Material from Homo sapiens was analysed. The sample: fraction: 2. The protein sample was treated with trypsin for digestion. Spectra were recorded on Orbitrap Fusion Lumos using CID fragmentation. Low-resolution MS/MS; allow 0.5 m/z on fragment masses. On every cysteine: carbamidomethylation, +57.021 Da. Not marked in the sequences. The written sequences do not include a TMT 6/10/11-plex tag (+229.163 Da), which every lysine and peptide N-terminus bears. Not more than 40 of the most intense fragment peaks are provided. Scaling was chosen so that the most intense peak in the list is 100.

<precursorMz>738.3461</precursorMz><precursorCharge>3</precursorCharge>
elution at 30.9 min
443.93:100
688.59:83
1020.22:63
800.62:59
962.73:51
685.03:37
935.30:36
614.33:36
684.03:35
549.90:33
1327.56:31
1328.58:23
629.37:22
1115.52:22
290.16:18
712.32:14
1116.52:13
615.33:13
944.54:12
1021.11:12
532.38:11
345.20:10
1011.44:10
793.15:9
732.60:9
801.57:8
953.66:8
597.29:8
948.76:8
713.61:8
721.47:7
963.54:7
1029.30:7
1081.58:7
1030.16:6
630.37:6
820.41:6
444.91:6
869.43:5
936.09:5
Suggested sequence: DGPDGNSNEPDTRPLEDR
Confidence: 0.90
Error: -1.4 ppm
Explained intensity: 67%
Bond coverage: 8 of 17
Organism: Homo sapiens
Precursor neutral mass: 2212.016 Da
Peak annotations:
443.93:100 <y7²⁺>
688.59:83 <none>
1020.22:63 <b17²⁺>
800.62:59 <y14²⁺>
962.73:51 <b16²⁺>
685.03:37 <none>
935.30:36 <y17²⁺>
614.33:36 <b4 or y10²⁺>
684.03:35 <none>
549.90:33 <y9²⁺>
1327.56:31 <b11>
1328.58:23 <b11 isotope>
629.37:22 <y5>
1115.52:22 <b9>
290.16:18 <y2>
712.32:14 <none>
1116.52:13 <b9 isotope>
615.33:13 <none>
944.54:12 <none>
1021.11:12 <none>
532.38:11 <y4>
345.20:10 <b1>
1011.44:10 <b17-NH3²⁺ or b17-H2O²⁺>
793.15:9 <b13²⁺>
732.60:9 <precursor-H2O³⁺>
801.57:8 <none>
953.66:8 <b16-H2O²⁺>
597.29:8 <none>
948.76:8 <none>
713.61:8 <none>
721.47:7 <none>
963.54:7 <none>
1029.30:7 <none>
1081.58:7 <y9-NH3>
1030.16:6 <none>
630.37:6 <y5 isotope>
820.41:6 <none>
444.91:6 <none>
869.43:5 <y7-NH3>
936.09:5 <none>